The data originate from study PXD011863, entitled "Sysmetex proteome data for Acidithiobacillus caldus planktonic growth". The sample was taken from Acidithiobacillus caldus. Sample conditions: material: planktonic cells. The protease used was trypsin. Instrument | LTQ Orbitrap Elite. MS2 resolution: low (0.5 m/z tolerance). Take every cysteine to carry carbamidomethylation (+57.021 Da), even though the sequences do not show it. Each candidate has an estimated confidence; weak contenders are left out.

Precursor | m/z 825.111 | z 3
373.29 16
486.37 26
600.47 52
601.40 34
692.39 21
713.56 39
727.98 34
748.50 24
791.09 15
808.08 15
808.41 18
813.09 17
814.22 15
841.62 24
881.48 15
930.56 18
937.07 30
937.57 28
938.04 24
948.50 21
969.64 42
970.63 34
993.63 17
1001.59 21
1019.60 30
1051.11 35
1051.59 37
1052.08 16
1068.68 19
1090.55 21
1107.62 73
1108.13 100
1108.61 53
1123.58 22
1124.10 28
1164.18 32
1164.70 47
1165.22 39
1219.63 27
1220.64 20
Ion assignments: y(4) at 486.37; y(5) +N at 600.47; y(6) +L at 713.56; y(7) +Q at 841.62; y(8) +Q at 969.64; y(9) +V at 1068.68; y(12)(2+) +EGE at 692.39; y(13)(2+) +A at 727.98; y(17)(2+) at 937.07; y(18)(2+) +L at 993.63; b(7) at 748.50; b(9) +EA at 948.50; b(10) +A at 1019.60; b(11) +A at 1090.55; b(12) +E at 1219.63; b(20)(2+) at 1051.11; b(21)(2+) +L at 1107.62; b(22)(2+) +I at 1164.18; b(9)-H2O at 930.56; b(10)-H2O at 1001.59; b(16)-H2O(2+) at 808.08; y(3) or a(4) at 373.29; b(12) isotope at 1220.64
Peptide candidates: {"ASLESLFEAAAEGEVQQLNLLIK": "99%"}
Calculated monoisotopic mass: 2472.3112 Da | Share of listed intensity explained: 55% | Bond coverage: 16 of 22 | Source protein: Translation initiation factor IF-2 (infB, A0A1E7YJR0) | Location: 669-691 | Taxon: Acidithiobacillus caldus | Measured neutral mass: 2472.311 Da | Order not shown by the fragments: A1-S5, E8-A9, G13-E14